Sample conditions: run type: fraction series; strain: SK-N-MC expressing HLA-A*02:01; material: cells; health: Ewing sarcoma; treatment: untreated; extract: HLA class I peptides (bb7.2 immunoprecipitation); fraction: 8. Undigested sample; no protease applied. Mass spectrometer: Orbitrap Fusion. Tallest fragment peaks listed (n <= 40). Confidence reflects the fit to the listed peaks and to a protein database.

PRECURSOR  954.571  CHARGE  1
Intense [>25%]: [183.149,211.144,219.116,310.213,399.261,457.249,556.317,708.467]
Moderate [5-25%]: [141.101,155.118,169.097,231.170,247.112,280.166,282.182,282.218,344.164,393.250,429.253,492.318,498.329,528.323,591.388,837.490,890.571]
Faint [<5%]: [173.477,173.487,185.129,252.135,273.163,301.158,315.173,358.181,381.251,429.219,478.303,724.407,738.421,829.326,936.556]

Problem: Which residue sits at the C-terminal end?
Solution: Valine, V.

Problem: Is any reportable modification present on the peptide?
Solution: Yes, report oxidation on M1.

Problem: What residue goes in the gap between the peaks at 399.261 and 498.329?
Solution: The gap equals 99.068 and corresponds to valine (V), which has a residue mass of 99.068.

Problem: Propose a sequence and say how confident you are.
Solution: M[Oxidation]VPLVPALV
Certainty: firm, 99%

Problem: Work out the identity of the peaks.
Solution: 231.170 [y2] | 399.261 [y4] | 498.329 [y5] | 708.467 [y7] | 247.112 [b2] | 344.164 [b3] | 457.249 [b4] | 556.317 [b5] | 724.407 [b7] | 837.490 [b8] | 381.251 [y4-H2O] | 280.166 [b3-CH4SO] | 393.250 [b4-CH4SO] | 492.318 [b5-CH4SO] | 219.116 [a2] | 429.253 [a4] | 528.323 [a5] | 890.571 [p-CH4SO] | 936.556 [p-H2O] | 169.097 [internal-PA] | 183.149 [internal-PL-CO] | 185.129 [internal-AL] | 211.144 [internal-PL] | 282.182 [internal-PAL] | 310.213 [internal-VPL] | 478.303 [internal-PLVPA] | 591.388 [internal-PLVPAL]

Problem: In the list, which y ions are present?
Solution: y2, y4, y5 and y7.

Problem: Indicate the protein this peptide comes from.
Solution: Receptor-type tyrosine-protein phosphatase F (PTPRF, P10586), residues 11 to 19.

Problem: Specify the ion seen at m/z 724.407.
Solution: At m/z 724.407 the ion is b7, which denotes the first 7 residues (MVPLVPA), charge 1+.